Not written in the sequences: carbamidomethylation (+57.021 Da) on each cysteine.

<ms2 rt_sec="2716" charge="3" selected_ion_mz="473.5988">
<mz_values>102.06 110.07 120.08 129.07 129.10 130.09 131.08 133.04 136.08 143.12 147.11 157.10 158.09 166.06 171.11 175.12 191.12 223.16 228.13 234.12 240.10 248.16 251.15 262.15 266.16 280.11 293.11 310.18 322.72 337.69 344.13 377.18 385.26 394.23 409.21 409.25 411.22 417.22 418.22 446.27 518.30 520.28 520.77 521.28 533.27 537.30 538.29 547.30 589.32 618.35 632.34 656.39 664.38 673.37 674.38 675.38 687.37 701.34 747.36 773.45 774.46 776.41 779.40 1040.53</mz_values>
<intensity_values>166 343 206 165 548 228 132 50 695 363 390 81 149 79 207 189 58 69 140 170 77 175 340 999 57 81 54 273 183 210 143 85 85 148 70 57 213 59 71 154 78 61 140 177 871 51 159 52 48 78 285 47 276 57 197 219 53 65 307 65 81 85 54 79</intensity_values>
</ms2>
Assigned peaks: imm H 110.07, y1-17 158.09, y1 175.12, a2 223.16, b2 251.15, y2 262.15, y3 377.18, b7^2 394.23, int. PVDV 411.22, y10^2 520.77, y10^2 iso1 521.28, y5 533.27, y6 632.34, y7 747.36, y10 1040.53
Leading candidate: LHKPPVDVGVDSR
Confidence in the match: firm, 99%
Modified residues: none
Monoisotopic mass: 1417.7678 Da
Protein: Monocarboxylate transporter 4 (Slc16a3, P57787)
Protein positions: 434-446
Species: Mus musculus
Neutral mass: 1417.775 Da
Residues the ladder does not order: L1-H2, P4-V6, G9-V10

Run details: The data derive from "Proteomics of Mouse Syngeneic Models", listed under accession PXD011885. Organism of origin: Mus musculus. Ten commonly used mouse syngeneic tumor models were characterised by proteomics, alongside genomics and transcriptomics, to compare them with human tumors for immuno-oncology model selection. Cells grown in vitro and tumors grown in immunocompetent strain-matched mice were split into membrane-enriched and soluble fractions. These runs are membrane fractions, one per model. Experimental condition: strain: F9; tumor type: teratocarcinoma; extract: membrane-enriched fraction. Digestion of the proteins employed trypsin. Acquired on Q Exactive with HCD.